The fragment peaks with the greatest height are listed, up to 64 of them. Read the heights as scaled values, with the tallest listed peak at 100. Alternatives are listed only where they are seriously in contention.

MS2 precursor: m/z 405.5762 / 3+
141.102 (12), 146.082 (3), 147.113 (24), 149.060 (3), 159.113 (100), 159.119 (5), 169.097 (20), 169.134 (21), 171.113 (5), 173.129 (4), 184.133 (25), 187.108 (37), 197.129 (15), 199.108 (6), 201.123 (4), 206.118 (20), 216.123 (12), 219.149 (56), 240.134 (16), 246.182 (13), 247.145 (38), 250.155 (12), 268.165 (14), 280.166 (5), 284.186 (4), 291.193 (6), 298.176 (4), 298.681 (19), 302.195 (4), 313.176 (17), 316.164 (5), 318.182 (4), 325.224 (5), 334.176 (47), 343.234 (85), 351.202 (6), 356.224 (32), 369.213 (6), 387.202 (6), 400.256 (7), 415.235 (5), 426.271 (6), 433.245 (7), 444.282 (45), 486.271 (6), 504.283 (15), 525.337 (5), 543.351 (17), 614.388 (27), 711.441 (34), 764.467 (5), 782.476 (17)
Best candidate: SVFVAPAVTPVK
Conf.: very high
Modified residues: none
Formula: C58H95N13O15
Explained intensity: 82%
Bonds covered: 10 of 11
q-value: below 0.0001
From protein: Cyclic GMP-AMP phosphodiesterase SMPDL3A (Smpdl3a, P70158)
Location: 309-320
Species: Mus musculus
Precursor neutral mass: 1213.707 Da
Order taken from the database: S1-V2
Peak assignments: 147.11 is y1 | 159.11 is a2 | 169.10 is b2-H2O | 169.13 is internal PV-CO | 171.11 is internal VA | 173.13 is internal VT-CO | 187.11 is b2 | 197.13 is internal PV | 199.11 is internal TP | 201.12 is internal VT | 219.15 is internal VF-CO | 240.13 is internal APA | 246.18 is y2 | 247.15 is internal VF | 268.17 is internal VAP | 280.17 is internal VTP-H2O | 298.18 is internal VTP | 316.16 is b3-H2O | 318.18 is internal FVA | 325.22 is y3-H2O | 334.18 is b3 | 343.23 is y3 | 356.22 is y7++ | 369.21 is internal PAVT | 415.24 is b4-H2O | 426.27 is y4-H2O | 433.25 is b4 | 444.28 is y4 | 486.27 is b5-H2O | 504.28 is b5 | 525.34 is y5-H2O | 543.35 is y5 | 614.39 is y6 | 711.44 is y7 | 764.47 is y8-H2O | 782.48 is y8

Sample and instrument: Protease digestion: not performed. The instrument was Q Exactive.